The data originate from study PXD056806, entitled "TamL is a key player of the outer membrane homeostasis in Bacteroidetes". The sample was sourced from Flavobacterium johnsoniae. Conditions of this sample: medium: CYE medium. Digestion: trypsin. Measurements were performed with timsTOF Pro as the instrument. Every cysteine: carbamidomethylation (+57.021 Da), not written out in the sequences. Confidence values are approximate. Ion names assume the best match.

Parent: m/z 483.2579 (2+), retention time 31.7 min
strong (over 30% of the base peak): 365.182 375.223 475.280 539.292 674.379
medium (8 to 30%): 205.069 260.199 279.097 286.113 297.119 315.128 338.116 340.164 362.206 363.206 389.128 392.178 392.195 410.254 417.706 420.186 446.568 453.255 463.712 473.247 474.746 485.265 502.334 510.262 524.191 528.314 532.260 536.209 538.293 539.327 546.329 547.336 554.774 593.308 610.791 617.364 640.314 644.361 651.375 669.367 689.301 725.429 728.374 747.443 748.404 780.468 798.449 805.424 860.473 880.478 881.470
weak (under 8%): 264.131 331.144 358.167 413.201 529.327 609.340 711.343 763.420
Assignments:
- 362.206: y(4)
- 475.280: y(5)
- 546.329: y(6)
- 617.364: y(7)
- 674.379: y(8)
- 420.186: b(5)
- 528.314: y(6)-H2O
- 860.473: y(10)-H2O
- 331.144: b(4)-H2O
- 264.131: a(3)
- 392.195: a(5)
- 474.746: precursor-NH3++
Rank 1: SGFGAALGTGK
Probability: 99%
PTMs: none; Chemical formula: C42H68N12O14; Calculated monoisotopic mass: 964.4978 Da; Explained intensity: 25%; Bonds covered: 5 of 10; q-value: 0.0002; From protein: TIGR01777 family protein (SAMN05444388_10346, A0A1M5KEQ9); Position in protein: 187-197